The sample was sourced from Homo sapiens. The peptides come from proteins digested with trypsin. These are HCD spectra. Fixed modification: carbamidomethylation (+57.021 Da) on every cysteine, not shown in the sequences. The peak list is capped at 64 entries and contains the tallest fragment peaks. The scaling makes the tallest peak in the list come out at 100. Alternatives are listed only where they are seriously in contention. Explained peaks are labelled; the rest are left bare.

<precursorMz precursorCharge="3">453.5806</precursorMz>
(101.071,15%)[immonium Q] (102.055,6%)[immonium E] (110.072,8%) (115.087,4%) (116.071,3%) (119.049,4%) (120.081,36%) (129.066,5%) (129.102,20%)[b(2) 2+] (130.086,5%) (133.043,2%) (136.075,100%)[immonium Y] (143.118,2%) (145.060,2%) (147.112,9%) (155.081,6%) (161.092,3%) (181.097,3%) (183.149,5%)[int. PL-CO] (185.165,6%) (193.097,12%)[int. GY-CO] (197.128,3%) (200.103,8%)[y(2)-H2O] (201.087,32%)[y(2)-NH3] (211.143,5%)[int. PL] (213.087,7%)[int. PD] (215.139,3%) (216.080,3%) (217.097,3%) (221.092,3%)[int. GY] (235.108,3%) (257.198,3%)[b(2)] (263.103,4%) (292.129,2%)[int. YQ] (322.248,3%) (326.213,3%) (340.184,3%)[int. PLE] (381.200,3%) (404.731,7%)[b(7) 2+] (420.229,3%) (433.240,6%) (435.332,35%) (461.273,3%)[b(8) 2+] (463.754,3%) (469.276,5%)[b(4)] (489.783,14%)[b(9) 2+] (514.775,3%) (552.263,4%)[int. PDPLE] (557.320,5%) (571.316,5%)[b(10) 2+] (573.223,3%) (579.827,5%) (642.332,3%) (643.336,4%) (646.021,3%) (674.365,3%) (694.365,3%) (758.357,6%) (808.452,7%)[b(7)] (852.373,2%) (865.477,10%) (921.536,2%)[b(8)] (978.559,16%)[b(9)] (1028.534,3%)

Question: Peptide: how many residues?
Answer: 12 residues in total.

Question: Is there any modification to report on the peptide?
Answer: Negative.

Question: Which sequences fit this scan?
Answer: KKPDPLEIGYQA
Probability correct: 0.98
Other candidates: -

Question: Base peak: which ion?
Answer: m/z 136.075 is immonium Y: the immonium ion of tyrosine.